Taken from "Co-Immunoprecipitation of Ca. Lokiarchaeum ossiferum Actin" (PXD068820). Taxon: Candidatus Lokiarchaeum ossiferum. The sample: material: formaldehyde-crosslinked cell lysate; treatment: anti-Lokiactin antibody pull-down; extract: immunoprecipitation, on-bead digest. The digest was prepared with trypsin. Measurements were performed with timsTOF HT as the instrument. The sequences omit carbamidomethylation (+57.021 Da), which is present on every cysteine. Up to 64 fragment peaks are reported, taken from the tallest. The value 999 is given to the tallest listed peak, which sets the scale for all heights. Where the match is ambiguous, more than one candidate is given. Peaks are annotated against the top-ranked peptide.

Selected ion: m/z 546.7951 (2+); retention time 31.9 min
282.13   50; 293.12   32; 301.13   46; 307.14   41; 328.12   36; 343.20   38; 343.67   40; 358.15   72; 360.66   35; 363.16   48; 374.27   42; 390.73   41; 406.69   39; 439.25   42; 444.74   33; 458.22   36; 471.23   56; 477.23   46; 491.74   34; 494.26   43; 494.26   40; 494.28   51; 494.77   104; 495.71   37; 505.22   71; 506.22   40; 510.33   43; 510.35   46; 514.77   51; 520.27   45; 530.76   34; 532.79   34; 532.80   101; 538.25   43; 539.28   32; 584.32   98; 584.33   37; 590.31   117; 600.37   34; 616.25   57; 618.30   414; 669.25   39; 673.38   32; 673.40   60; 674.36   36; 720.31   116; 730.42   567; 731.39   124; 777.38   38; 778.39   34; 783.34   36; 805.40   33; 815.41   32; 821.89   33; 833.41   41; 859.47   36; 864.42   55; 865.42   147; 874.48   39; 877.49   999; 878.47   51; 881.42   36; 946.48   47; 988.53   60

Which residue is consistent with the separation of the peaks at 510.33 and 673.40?
The match is tyrosine (Y): gap 163.07, residue mass 163.06.

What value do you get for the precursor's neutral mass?
1091.576 Da, from (m/z − 1.00728) × 2.

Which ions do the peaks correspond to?
510.33 (y(4)) | 673.40 (y(5) +Y) | 730.42 (y(6) +G) | 877.49 (y(7) +F) | 439.25 (y(7)(2+)) | 363.16 (b(3) +SQF) | 720.31 (b(6) +GYH) | 360.66 (b(6)(2+)) | 833.41 (b(7) +I) | 946.48 (b(8) +I) | 988.53 (y(8)-NH3) | 494.77 (y(8)-NH3(2+)) | 805.40 (a(7)) | 301.13 (internal-YH) | 358.15 (internal-GYH)

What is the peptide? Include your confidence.
SQFGYHIIK
Chance of being right: 0.99

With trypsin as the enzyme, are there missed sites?
No missed cleavages.

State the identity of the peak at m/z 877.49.
The ion observed at m/z 877.49 is y(7). It represents the last 7 residues (FGYHIIK), charge 1+.

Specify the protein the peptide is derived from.
Foldase protein PrsA (NEF87_002817, A0ABY6HSN9), residues 100 to 108.